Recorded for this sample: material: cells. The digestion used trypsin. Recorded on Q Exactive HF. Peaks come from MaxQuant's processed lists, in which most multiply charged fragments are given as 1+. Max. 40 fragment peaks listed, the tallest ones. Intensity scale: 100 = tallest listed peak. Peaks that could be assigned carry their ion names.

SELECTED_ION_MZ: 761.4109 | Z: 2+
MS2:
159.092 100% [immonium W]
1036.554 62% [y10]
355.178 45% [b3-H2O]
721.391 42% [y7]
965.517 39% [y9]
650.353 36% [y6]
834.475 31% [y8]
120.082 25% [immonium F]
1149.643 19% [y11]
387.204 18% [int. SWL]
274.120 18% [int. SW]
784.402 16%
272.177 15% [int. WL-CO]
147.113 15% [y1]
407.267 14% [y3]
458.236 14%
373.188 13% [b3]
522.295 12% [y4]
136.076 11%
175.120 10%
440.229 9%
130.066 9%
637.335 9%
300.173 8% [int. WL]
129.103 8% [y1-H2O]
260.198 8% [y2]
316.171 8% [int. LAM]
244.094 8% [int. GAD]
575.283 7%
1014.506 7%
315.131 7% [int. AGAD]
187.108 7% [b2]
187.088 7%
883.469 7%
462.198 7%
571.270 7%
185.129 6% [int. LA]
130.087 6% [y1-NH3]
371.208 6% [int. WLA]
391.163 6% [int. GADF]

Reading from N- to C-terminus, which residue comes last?
It is lysine (K).

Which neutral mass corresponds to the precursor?
1520.807 Da. Working: subtract the proton mass 1.00728 from the m/z, then multiply by 2.

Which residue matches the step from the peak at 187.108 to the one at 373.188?
The gap is 186.080, which matches tryptophan (W), residue mass 186.079.

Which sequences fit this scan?
VSWLAMLAGADFIK (0.99)

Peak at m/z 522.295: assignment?
The peak at m/z 522.295 is y4: the last 4 residues (DFIK), charge 1+.

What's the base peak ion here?
Peak m/z 159.092 -> immonium W: the immonium ion of tryptophan.